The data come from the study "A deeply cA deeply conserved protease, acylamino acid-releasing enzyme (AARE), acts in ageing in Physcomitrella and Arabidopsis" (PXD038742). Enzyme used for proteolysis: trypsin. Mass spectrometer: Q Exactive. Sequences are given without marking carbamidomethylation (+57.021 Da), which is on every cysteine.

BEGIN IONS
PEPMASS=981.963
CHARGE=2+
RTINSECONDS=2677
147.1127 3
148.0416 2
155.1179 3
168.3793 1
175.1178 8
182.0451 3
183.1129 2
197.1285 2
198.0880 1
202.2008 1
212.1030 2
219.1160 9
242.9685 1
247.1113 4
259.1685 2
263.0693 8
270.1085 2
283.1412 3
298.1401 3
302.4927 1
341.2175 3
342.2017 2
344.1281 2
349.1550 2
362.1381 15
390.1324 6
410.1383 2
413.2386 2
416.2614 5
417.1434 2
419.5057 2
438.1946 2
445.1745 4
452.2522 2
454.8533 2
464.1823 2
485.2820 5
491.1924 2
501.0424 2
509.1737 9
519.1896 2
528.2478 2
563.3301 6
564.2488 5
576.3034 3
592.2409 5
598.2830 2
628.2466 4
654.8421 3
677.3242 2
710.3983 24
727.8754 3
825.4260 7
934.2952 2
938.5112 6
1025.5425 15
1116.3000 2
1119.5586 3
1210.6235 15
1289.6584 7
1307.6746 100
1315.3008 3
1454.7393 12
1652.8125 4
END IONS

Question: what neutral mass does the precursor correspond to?
With 1.00728 as the proton mass, (m/z − 1.00728) × 2 = 1961.911 Da.

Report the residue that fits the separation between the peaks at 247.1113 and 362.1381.
A residue mass of 115.0269, that of aspartate (D), matches the observed gap of 115.0268.

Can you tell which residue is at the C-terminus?
Arginine, R.

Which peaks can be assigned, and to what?
175.1178,y1
183.1129,b2-CH4SO
219.1160,a2
247.1113,b2
263.0693,internal DM[+15.9949]
283.1412,internal PGQ
298.1401,b3-CH4SO
344.1281,b3-H2O
362.1381,b3
410.1383,internal DM[+15.9949]F
416.2614,y4
445.1745,b4-CH4SO
509.1737,b4
563.3301,y5
592.2409,b5-CH4SO
598.2830,internal PGQSID
710.3983,y6
727.8754,y13(2+)
825.4260,y7
938.5112,y8
1025.5425,y9
1210.6235,y11
1289.6584,y12-H2O
1307.6746,y12
1454.7393,y13
1652.8125,y15-CH4SO

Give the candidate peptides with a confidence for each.
M[+15.9949]VDM[+15.9949]FPGQSIDFFGALR (confidence 99%)